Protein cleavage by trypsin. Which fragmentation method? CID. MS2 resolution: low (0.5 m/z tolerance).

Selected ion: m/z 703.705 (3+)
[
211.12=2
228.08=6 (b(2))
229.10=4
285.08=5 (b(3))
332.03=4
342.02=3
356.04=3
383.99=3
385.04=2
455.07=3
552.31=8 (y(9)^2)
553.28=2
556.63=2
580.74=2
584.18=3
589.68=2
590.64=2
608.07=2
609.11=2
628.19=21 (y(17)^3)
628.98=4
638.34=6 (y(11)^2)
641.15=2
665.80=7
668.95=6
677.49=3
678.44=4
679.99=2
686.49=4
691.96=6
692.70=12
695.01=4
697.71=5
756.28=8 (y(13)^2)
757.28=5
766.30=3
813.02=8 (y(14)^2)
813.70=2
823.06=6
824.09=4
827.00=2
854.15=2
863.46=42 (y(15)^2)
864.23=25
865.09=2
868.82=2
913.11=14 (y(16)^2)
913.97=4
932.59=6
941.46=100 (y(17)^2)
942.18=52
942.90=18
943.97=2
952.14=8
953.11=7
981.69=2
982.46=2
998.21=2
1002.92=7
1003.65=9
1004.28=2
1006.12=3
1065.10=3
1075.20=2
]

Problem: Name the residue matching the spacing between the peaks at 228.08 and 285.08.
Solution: The gap amounts to 57.00; the matching residue is glycine (G) at residue mass 57.02.

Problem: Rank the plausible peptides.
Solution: NLGVTLVHGDLYDHESLVK, 99%

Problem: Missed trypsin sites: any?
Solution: No.